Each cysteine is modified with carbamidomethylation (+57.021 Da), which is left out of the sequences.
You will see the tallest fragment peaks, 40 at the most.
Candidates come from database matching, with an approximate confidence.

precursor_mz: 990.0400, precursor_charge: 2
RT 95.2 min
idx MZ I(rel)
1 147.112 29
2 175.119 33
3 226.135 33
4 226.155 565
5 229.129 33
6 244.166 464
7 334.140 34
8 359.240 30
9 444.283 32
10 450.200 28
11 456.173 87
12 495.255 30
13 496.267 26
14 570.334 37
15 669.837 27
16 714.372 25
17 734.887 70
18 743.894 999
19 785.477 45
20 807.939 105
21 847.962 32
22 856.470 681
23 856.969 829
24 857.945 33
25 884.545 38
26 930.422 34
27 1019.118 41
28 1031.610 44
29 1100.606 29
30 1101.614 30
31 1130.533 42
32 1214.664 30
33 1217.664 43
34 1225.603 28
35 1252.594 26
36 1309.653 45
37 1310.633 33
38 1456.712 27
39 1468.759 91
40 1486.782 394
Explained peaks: 147.112 is y1 +K, 244.166 is y2 +P, 444.283 is y4 +SL, 785.477 is y7 +EVI, 884.545 is y8 +V, 1031.610 is y9 +F, 1217.664 is y11 +GE, 1486.782 is y14 +PGD, 743.894 is y14^2, 807.939 is y15^2 +K, 856.470 is y16^2 +P, 226.155 is y2-18, 1468.759 is y14-18, 734.887 is y14-18^2, 847.962 is y16-17^2, 334.140 is internal GEF, 456.173 is internal PGDGE, 495.255 is internal PKPGD, 856.969 is y16^2+i
Best candidate: [+42.0106]-PKPKPGDGEFVEVISLPK (0.90)
PTMs: acetylation on the N-terminus | Share of listed intensity explained: 87% | Bond coverage: 10 of 17 | Species: Homo sapiens | Order not shown by the fragments: P1-K2, P5-D7, G8-E9, E12-I14, S15-L16

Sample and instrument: This sample is of Homo sapiens origin. The erythroleukemia cell lines K562 and UT7 were analysed alongside, and each sample was split into SCX fractions. Protease: trypsin. Fragmentation technique: HCD.